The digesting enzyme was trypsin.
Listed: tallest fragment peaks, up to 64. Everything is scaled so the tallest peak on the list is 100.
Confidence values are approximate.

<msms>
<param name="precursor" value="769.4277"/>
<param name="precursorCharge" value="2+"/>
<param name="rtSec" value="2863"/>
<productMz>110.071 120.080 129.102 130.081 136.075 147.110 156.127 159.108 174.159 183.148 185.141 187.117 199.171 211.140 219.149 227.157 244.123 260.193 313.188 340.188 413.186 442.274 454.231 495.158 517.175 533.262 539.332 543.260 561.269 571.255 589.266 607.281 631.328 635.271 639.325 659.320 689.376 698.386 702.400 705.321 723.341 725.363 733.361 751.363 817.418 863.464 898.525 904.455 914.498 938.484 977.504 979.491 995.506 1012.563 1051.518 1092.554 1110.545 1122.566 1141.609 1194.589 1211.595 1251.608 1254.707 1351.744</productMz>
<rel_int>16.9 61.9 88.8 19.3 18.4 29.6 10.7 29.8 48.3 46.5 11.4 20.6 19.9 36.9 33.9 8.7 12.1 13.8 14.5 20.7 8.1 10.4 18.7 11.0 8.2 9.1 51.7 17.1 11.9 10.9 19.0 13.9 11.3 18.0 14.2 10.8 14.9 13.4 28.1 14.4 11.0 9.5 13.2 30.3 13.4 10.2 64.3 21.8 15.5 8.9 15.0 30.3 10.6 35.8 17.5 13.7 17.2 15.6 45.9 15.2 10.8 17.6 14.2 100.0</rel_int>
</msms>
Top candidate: SVPLENPAEVELLK
Probability: 90%
Close rivals: nothing close
Molecular formula: C69H116N16O23 | Precursor mass error: +0.6 ppm | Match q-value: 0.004 | Order taken from the database: S1-V2, P7-L12, L13-K14
Assignments: y2 = 260.193 | y8 = 898.525 | y9 = 1012.563 | y10 = 1141.609 | y11 = 1254.707 | y12 = 1351.744 | y1-H2O = 129.102